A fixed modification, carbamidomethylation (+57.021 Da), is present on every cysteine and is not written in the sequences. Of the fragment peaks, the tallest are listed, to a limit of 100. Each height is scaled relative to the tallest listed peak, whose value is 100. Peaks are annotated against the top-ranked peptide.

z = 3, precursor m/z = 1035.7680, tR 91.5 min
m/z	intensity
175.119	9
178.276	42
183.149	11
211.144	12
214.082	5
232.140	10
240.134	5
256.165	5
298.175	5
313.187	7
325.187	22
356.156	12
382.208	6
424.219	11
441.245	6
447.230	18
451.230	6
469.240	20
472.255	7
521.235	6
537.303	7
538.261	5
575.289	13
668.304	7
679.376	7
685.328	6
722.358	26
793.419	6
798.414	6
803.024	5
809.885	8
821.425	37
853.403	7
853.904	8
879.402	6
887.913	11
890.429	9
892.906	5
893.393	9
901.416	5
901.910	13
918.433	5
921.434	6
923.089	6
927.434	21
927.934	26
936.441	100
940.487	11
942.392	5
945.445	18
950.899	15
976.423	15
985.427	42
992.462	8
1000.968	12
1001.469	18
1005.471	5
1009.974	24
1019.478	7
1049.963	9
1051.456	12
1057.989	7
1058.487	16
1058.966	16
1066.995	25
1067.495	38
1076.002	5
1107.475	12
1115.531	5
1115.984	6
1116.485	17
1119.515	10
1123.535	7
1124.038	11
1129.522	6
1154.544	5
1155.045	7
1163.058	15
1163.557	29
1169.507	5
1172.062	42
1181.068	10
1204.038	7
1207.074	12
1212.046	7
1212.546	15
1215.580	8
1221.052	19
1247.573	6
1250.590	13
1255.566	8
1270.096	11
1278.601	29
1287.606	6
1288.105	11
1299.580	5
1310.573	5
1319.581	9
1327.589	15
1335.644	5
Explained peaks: 175.119 y1 +R, 232.140 y2 +G, 447.230 y4 +SQ, 575.289 y5 +Q, 722.358 y6 +F, 821.425 y7 +V, 256.165 b3 +AAI, 313.187 b4 +G, 1005.471 y9-H3PO4, 1119.515 y10-H3PO4, 1247.573 y11-H3PO4, 809.885 y14-H3PO4++, 853.403 y15-H3PO4++, 893.393 y15-H2O++, 985.427 y17-H3PO4++, 1058.966 y18-H3PO4++, 1115.984 y19-H3PO4++, 1221.052 y21-H3PO4++, 382.208 b5-H2O, 469.240 b6-H3PO4, 679.376 b8-H3PO4, 793.419 b9-H3PO4, 940.487 b10-H3PO4, 325.187 PLN internal, 472.255 PLNF internal, 853.904 y15-H3PO4++ iso1
Top candidate: AAIGSS[Phospho]PLNFPS[Phospho]SSQRQNS[Phospho]DVFQSQGR, probability 0.55; alternatively AAIGSS[Phospho]PLNFPSS[Phospho]SQRQNS[Phospho]DVFQSQGR, probability 0.20; alternatively AAIGS[Phospho]SPLNFPS[Phospho]SSQRQNS[Phospho]DVFQSQGR, probability 0.15
Species: Saccharomyces cerevisiae | Observed mass: 3104.282 Da

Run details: Material from Saccharomyces cerevisiae was analysed. Sample details: run type: fraction series; material: purified MCM2-7 double hexamer-Sld3/Sld7 protein complex; treatment: BS3 crosslinking; dose: 5 mM BS3; extract: tryptic peptides, size exclusion enriched crosslinked peptides; fraction: SEC fraction 10. Digestion was done with trypsin. Spectra were acquired on Orbitrap Fusion Lumos.